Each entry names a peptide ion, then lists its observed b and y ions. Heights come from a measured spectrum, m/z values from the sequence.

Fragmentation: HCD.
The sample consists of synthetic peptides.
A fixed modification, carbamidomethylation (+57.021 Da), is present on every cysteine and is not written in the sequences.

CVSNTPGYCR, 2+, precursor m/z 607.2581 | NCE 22
• 175.119,4 y1
• 260.106,46 b2
• 335.150,6 y2
• 347.138,13 b3
• 461.181,5 b4
• 498.213,2 y3
• 555.234,3 y4
• 562.229,34 b5
• 652.287,86 y5
• 753.335,15 y6
• 867.378,17 y7
• 879.367,1 b8
• 954.410,100 y8
• 1053.478,2 y9

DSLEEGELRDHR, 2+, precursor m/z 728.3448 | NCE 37
• 175.119,37 y1
• 203.066,6 b2
• 312.178,100 y2
• 316.150,3 b3
• 427.205,2 y3
• 441.731,5 y7²⁺
• 445.193,2 b4
• 506.252,2 y8²⁺
• 574.235,2 b5
• 670.831,6 y11²⁺
• 760.300,1 b7
• 1011.497,2 y8
• 1029.485,16 b9
• 1144.512,35 b10
• 1281.571,3 b11

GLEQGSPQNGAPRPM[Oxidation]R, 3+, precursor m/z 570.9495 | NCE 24
• 171.113,9 b2
• 300.155,4 b3
• 428.214,2 b4
• 457.735,2 y8²⁺
• 485.235,1 b5
• 570.291,100 y10²⁺
• 572.267,2 b6
• 613.807,11 y11²⁺
• 642.317,48 y12²⁺
• 706.347,26 y13²⁺
• 770.868,13 y14²⁺

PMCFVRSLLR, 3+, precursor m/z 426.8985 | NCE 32
• 175.119,19 y1
• 229.101,2 b2
• 288.203,2 y2
• 372.248,2 y6²⁺
• 389.131,2 b3
• 401.287,2 y3
• 445.782,7 y7²⁺
• 488.319,6 y4
• 525.797,54 y8²⁺
• 591.318,100 y9²⁺

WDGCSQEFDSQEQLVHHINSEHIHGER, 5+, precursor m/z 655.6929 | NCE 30
• 175.119,26 y1
• 249.625,20 y4²⁺
• 302.114,22 b2
• 306.167,11 y5²⁺
• 359.135,21 b3
• 361.183,35 y3
• 374.696,20 y6²⁺
• 443.553,10 y11³⁺
• 482.733,5 y8²⁺
• 489.240,22 y12³⁺
• 498.242,78 y4
• 519.166,27 b4
• 522.262,10 y13³⁺
• 539.755,26 y9²⁺
• 559.957,13 y14³⁺
• 596.297,24 y10²⁺
• 602.643,13 y15³⁺
• 606.198,16 b5
• 611.326,30 y5
• 645.658,44 y16³⁺
• 664.826,79 y11²⁺
• 688.344,17 y17³⁺
• 717.354,81 y18³⁺
• 733.356,100 y12²⁺
• 734.256,15 b6
• 748.385,29 y6
• 755.697,89 y19³⁺
• 782.890,49 y13²⁺
• 804.719,47 y20³⁺
• 839.432,39 y14²⁺
• 847.734,12 y21³⁺
• 863.299,35 b7
• 877.427,5 y7
• 903.461,28 y15²⁺
• 964.460,12 y8
• 967.983,45 y16²⁺
• 1032.012,5 y17²⁺
• 1075.528,13 y18²⁺
• 1078.502,32 y9
• 1133.041,9 y19²⁺
• 1191.587,15 y10
• 1328.645,13 y11

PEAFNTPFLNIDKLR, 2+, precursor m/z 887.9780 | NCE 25
• 416.298,17 y3
• 660.299,17 b6
• 774.930,50 y13²⁺
• 1115.657,100 y9
• 1216.705,17 y10

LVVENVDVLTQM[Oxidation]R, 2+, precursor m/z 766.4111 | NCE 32
• 175.119,9 y1
• 213.160,100 b2
• 312.228,20 b3
• 322.154,7 y2
• 441.271,9 b4
• 450.213,12 y3
• 551.261,35 y4
• 555.314,9 b5
• 654.382,7 b6
• 664.345,39 y5
• 763.413,23 y6
• 769.409,4 b7
• 868.477,2 b8
• 878.440,67 y7
• 977.508,18 y8
• 1091.551,27 y9
• 1220.594,23 y10
• 1319.662,16 y11

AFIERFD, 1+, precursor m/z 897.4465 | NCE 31
• 219.113,50 b2
• 281.113,15 y2
• 332.197,38 b3
• 437.214,52 y3
• 461.239,15 b4
• 566.257,12 y4
• 617.341,100 b5
• 764.409,51 b6

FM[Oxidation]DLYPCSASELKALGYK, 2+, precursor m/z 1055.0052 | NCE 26
• 295.111,12 b2
• 367.198,9 y3
• 410.138,21 b3
• 523.222,37 b4
• 551.319,7 y5
• 686.285,44 b5
• 712.366,19 y13²⁺
• 793.898,14 y14²⁺
• 850.440,9 y15²⁺
• 907.953,9 y16²⁺
• 981.471,5 y17²⁺
• 981.952,7 b17²⁺
• 1008.572,5 y9
• 1079.609,5 y10
• 1423.725,100 y13
• 1586.788,9 y14

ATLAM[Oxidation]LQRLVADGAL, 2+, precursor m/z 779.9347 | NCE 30
• 132.102,28 y1
• 173.092,14 b2
• 203.139,23 y2
• 260.160,10 y3
• 286.176,15 b3
• 357.213,16 b4
• 375.187,8 y4
• 446.225,21 y5
• 451.250,100 b8²⁺
• 504.249,9 b5
• 507.792,59 b9²⁺
• 545.293,6 y6
• 557.326,24 b10²⁺
• 592.845,10 b11²⁺
• 617.333,8 b6
• 650.358,8 b12²⁺
• 658.377,2 y7
• 678.869,10 b13²⁺
• 714.387,3 b14²⁺
• 745.391,6 b7
• 814.478,17 y8
• 901.492,24 b8
• 942.537,17 y9
• 1014.576,41 b9
• 1055.621,18 y10
• 1113.645,62 b10
• 1184.682,31 b11
• 1202.656,14 y11
• 1273.693,13 y12
• 1299.709,12 b12
• 1356.730,9 b13
• 1386.777,2 y13
• 1427.767,6 b14

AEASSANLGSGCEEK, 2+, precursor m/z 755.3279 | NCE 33
• 147.113,8 y1
• 201.087,74 b2
• 272.124,27 b3
• 276.155,7 y2
• 359.156,8 b4
• 405.198,7 y3
• 446.188,3 b5
• 517.225,4 b6
• 565.229,8 y4
• 622.250,23 y5
• 631.268,4 b7
• 709.282,25 y6
• 744.352,7 b8
• 766.304,100 y7
• 879.388,35 y8
• 993.431,38 y9
• 1064.468,28 y10
• 1151.500,27 y11
• 1238.532,21 y12
• 1309.569,13 y13

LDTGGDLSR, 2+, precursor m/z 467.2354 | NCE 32
• 175.119,7 y1
• 229.118,42 b2
• 262.151,7 y2
• 330.166,3 b3
• 353.180,5 y7²⁺
• 375.235,27 y3
• 490.262,9 y4
• 547.283,28 y5
• 604.305,61 y6
• 705.353,100 y7
• 820.380,50 y8

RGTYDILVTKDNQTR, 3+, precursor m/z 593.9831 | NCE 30
• 175.119,20 y1
• 353.680,5 b6²⁺
• 381.199,20 y6²⁺
• 410.222,10 b7²⁺
• 431.723,40 y7²⁺
• 481.257,25 y8²⁺
• 510.280,5 b9²⁺
• 518.268,30 y4
• 537.799,10 y9²⁺
• 593.268,100 b5
• 631.841,5 b11²⁺
• 633.295,70 y5
• 706.352,95 b6
• 761.390,40 y6
• 819.436,75 b7
• 862.438,90 y7
• 918.504,30 b8
• 961.506,40 y8
• 1019.552,10 b9
• 1074.590,5 y9